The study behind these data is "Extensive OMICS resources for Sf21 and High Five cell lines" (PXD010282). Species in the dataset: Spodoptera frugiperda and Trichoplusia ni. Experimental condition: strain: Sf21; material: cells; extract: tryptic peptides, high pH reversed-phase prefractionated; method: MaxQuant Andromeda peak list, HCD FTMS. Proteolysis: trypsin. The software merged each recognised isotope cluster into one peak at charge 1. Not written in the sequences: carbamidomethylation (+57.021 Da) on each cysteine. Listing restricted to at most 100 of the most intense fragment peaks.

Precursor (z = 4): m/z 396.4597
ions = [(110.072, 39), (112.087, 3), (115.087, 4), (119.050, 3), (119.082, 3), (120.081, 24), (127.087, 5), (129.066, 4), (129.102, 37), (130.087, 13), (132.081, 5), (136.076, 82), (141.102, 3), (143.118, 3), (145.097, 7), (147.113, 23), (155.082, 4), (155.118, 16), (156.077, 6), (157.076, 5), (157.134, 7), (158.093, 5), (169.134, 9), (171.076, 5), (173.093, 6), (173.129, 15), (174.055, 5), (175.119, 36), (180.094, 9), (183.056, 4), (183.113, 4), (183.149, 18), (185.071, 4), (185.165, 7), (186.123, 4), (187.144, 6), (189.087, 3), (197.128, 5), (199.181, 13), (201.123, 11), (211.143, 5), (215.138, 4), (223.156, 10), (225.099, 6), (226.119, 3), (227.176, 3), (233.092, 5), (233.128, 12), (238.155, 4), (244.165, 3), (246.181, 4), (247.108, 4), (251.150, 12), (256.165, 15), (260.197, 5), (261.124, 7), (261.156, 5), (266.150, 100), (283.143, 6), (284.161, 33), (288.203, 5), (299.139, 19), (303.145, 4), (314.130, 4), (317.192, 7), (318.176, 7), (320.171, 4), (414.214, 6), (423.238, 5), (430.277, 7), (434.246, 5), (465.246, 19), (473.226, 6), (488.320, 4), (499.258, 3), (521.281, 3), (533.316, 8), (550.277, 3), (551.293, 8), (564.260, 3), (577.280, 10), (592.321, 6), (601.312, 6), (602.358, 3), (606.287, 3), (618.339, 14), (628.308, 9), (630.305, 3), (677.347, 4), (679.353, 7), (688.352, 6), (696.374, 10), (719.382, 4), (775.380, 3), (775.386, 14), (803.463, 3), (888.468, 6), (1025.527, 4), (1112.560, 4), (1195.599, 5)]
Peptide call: LPIM[Oxidation]SHISHQFTR
Conf.: 0.99
Precursor error: +0.7 ppm; Bonds covered: 10 of 12; Measured neutral mass: 1581.810 Da
Marked peaks:
imm. H 110.072
imm. R-NH3 112.087
imm. F 120.081
y1-NH3 158.093
y1 175.119
a2 183.149
b2 211.143
y3 423.238
y4 551.293
y10²⁺ 630.305
b6-H2O 677.347
y5 688.352
y6 775.386
y7 888.468
y8 1025.527
y9 1112.560
y10-CH4SO 1195.599